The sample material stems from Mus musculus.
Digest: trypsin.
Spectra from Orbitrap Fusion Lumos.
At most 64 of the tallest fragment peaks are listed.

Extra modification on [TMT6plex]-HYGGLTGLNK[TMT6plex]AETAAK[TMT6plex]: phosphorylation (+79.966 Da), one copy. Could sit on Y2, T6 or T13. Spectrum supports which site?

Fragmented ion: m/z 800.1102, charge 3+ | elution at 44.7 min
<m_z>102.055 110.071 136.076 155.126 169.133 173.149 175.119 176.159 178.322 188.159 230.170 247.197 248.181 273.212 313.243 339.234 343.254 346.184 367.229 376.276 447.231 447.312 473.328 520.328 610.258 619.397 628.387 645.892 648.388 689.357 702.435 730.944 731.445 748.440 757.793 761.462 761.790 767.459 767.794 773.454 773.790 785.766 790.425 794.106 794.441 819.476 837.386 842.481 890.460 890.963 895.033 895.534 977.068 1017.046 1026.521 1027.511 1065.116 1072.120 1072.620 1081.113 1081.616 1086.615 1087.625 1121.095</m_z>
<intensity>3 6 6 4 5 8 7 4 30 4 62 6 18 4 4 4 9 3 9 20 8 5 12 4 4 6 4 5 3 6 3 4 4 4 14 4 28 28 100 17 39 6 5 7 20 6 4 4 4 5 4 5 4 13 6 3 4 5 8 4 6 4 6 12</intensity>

Result: site Y2, [TMT6plex]-HY[Phospho]GGLTGLNK[TMT6plex]AETAAK[TMT6plex]. Y2 fits b2 at 610.258, b5 at 837.386 and y14++ at 895.033; the alternative, T6, fails to. y4 at 619.397, b10++ at 790.425 and y6 at 819.476 can be explained by Y2 but not by T13.

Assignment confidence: 99%
Fragment ions:
102.055: imm(E)
110.071: imm(H)
136.076: imm(Y)
230.170: cleaved tag
339.234: a1
367.229: b1
376.276: y1
447.312: y2
610.258: b2
619.397: y4
645.892: y8++
702.435: y9++
730.944: y10++
731.445: y10++ isotope
748.440: y5
790.425: b10++
794.106: precursor-H2O+++
819.476: y6
837.386: b5
890.460: b12++
890.963: b12++ isotope
895.033: y14++
895.534: y14++ isotope